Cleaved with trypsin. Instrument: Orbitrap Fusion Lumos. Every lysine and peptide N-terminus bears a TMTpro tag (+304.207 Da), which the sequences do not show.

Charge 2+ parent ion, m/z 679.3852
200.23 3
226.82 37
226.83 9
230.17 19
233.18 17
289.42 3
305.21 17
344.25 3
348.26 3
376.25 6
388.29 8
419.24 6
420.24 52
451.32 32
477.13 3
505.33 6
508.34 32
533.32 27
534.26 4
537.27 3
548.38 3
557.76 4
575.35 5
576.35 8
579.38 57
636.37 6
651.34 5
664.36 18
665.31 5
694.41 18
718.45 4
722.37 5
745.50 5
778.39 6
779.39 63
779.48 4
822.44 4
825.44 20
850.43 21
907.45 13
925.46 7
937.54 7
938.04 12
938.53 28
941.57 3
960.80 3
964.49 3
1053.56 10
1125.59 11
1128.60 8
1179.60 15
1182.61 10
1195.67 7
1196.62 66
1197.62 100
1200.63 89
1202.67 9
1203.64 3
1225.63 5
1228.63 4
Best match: DIMDAGK
Certainty: very strong, 99%
Formula: C46[13C]14H102N10[15N]4O18S | Theoretical neutral mass: 1356.7568 Da | Explained intensity: 43% | Backbone bonds with an ion: 6 of 6 | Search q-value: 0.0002
Annotation:
| m/z | ion |
|---|---|
| 305.21 | tag ion |
| 420.24 | b1 |
| 451.32 | y1 |
| 505.33 | a2 |
| 508.34 | y2 |
| 533.32 | b2 |
| 579.38 | y3 |
| 636.37 | a3 |
| 664.36 | b3 |
| 694.41 | y4 |
| 779.39 | b4 |
| 822.44 | a5 |
| 825.44 | y5 |
| 850.43 | b5 |
| 907.45 | b6 |
| 938.53 | y6 |